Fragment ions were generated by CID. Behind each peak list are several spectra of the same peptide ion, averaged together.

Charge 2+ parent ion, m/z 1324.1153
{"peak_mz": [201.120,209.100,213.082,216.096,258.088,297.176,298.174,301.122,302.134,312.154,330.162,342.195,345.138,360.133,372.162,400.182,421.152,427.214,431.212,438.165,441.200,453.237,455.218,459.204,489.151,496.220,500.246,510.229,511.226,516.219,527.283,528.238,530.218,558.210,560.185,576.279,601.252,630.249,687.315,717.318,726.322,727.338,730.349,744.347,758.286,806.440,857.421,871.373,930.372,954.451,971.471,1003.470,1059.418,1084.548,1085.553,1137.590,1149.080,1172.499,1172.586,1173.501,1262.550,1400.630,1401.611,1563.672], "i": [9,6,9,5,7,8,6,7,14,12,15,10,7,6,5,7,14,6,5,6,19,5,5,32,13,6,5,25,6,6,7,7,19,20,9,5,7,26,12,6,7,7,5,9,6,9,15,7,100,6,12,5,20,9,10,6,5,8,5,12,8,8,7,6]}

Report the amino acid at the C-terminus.
Aspartate (D).

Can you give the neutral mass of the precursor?
2646.216 Da, from (m/z − 1.00728) × 2.

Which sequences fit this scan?
VETEIDGLNIYDILEPC[Carbamidomethyl]YHAPAD (confidence 99%)

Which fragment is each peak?
201.120 a2; 209.100 int HA; 258.088 int PC[Carbamidomethyl]; 302.134 y3; 312.154 b3-18; 330.162 b3; 360.133 int ETE; 372.162 int YHA; 400.182 int DGLN; 421.152 int PC[Carbamidomethyl]Y; 431.212 a4; 441.200 b4-18; 459.204 b4; 510.229 y5; 511.226 y5 iso1; 558.210 int PC[Carbamidomethyl]YH; 687.315 b6; 726.322 b7-18; 744.347 b7; 857.421 b8; 930.372 y8; 971.471 b9; 1059.418 y9; 1084.548 b10; 1085.553 b10 iso1; 1172.499 y10; 1563.672 y13